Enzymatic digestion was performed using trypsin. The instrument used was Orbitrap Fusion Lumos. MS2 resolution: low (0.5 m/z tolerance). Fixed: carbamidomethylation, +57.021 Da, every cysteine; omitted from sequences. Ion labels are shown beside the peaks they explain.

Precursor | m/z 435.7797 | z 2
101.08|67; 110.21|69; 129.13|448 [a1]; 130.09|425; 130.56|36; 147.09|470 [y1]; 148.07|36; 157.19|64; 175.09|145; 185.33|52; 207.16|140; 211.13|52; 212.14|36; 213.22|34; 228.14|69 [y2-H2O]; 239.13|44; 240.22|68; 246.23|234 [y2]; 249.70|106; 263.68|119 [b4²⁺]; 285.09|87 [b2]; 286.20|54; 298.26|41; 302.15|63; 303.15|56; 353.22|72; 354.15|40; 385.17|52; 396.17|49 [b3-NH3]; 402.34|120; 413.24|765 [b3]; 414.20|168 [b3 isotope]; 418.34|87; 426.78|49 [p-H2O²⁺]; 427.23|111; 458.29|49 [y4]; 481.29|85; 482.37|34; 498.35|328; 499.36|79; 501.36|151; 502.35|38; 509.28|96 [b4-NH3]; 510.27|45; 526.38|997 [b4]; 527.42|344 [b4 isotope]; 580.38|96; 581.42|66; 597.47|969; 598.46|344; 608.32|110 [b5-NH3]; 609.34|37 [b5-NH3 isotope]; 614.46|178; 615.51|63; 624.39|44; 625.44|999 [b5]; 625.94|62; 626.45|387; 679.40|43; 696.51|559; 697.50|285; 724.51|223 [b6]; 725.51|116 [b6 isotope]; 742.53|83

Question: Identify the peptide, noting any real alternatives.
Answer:
- RQQLVVK 0.98

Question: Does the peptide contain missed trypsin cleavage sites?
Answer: Missed sites: 1, after R1.